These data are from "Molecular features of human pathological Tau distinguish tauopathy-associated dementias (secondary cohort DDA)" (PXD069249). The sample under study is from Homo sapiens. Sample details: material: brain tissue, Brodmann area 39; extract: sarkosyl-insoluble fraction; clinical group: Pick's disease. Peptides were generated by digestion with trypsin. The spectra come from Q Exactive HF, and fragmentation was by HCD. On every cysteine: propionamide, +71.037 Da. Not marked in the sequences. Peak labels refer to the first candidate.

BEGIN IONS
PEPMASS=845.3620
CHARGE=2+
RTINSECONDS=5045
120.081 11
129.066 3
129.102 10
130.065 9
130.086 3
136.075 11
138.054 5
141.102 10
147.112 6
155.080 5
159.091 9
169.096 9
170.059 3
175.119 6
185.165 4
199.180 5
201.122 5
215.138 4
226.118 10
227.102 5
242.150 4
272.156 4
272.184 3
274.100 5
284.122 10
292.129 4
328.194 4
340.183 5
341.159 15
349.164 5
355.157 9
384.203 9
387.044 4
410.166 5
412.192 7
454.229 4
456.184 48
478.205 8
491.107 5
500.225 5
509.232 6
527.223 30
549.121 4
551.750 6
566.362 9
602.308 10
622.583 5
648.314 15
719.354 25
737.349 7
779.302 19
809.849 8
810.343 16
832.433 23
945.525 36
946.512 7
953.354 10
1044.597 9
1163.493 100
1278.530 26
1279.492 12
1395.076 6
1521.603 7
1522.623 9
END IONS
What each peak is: {"a2": 141.102, "internal PG": 155.080, "imm W": 159.091, "b2": 169.096, "y1": 175.119, "b3": 226.118, "internal PGW": 341.159, "y2": 349.164, "a4": 384.203, "b4": 412.192, "internal PGWD": 456.184, "y3": 478.205, "b5": 527.223, "b7-H2O": 719.354, "b7": 737.349, "y5": 779.302, "y12^2": 809.849, "y6": 953.354, "y8": 1163.493, "y9": 1278.530, "y11": 1521.603}
Putative IDs:
1) APGWDPLCWDECR - 0.99
Modifications: only the fixed ones | Elemental formula: C74H104N20O22S2 | Matched intensity: 53% | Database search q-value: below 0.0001 | Source protein: IgGFc-binding protein (FCGBP, Q9Y6R7) | Protein's organism: Homo sapiens | Stretches of unproven order: P6-L7, W9-D10